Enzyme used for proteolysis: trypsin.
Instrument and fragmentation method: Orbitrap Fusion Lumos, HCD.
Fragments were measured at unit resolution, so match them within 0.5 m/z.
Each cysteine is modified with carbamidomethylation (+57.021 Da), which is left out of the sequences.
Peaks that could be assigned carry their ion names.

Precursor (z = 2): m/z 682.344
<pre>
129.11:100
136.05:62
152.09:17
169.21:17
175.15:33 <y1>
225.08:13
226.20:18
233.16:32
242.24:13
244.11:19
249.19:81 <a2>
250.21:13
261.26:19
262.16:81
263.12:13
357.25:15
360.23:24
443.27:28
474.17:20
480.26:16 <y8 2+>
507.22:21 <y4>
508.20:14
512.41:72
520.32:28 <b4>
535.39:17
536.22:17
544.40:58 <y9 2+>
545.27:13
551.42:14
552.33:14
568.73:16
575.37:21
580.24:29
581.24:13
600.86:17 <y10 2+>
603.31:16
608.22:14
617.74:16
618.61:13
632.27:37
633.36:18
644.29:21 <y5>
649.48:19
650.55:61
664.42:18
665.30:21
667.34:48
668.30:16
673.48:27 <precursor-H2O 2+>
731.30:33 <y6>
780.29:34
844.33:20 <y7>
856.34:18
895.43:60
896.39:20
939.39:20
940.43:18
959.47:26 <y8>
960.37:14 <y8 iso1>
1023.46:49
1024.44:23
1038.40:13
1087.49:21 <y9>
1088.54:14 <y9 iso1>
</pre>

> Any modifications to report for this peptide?
Yes, the peptide has oxidation on M9.

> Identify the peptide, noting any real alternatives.
#1 YIKDLSHGM(+15.99)QR - 99%

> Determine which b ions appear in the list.
b4.

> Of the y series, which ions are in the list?
y1, y4, y5, y6, y7, y8, y9 and y10.

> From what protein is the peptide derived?
Peptide methionine sulfoxide reductase MsrB (msrB, P0A748), residues 80 to 90.